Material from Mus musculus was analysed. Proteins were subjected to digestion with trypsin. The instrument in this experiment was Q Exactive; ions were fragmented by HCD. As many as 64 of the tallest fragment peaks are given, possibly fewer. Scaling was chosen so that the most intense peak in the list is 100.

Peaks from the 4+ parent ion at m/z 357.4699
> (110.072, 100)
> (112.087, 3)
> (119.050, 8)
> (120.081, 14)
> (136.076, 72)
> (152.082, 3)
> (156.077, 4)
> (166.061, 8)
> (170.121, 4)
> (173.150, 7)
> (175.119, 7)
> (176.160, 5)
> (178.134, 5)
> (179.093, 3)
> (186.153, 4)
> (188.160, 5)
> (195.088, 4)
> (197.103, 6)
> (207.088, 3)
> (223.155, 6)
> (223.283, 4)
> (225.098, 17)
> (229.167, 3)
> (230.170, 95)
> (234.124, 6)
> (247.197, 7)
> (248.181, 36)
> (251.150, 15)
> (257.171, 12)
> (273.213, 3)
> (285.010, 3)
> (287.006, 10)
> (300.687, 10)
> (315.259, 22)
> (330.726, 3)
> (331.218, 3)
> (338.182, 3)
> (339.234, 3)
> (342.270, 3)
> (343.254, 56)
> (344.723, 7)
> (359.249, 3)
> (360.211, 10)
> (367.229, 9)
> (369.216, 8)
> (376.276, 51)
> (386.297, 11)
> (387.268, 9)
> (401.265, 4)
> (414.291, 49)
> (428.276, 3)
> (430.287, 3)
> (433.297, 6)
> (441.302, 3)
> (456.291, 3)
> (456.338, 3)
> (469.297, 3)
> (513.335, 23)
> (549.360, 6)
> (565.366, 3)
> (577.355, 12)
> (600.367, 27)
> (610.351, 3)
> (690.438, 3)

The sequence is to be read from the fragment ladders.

The neutral mass of the precursor (m/z 357.4699, 4+) is 1425.850 Da.

We read the y series from the C-terminus, starting from water plus a proton (19.018):
y1 376.276: +357.258 = K(+229.16)
y2 513.335: +137.059 = H
y3 600.367: +87.032 = S
Mass difference, last y ion to MH+: 826.49 = unidentified residues

b ions, from the N-terminus, starting at a proton (1.007):
b1 343.254: +342.247 = L/I with the terminal +229.16
b2 414.291: +71.037 = A
b3 577.355: +163.064 = Y
b4 690.438: +113.083 = L/I

Between the cleavages of b 690.438 and y 600.367, by the precursor mass: 137.06 = H

Result: [+229.1629]-LAYLHSHK[+229.1629], 1425.850 Da (calculated). Telling L from I takes more than these masses.

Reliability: firm
Fragment ions: imm(H) 110.072; whole tag 230.170; imm(Y) 136.076; b1 343.254; y1 376.276; b2 414.291; y3 600.367; y2 513.335; a1 315.259; int(HS) 225.098; int(LH) 251.150; b3 577.355; y2^2 257.171; a2 386.297; y4-H2O^2 360.211; y3^2 300.687; y4^2 369.216; a3 549.360; int(LH-CO) 223.155; int(HS-CO) 197.103; int(HS-H2O) 207.088; int(LHS) 338.182; b4 690.438; y1-NH3 359.249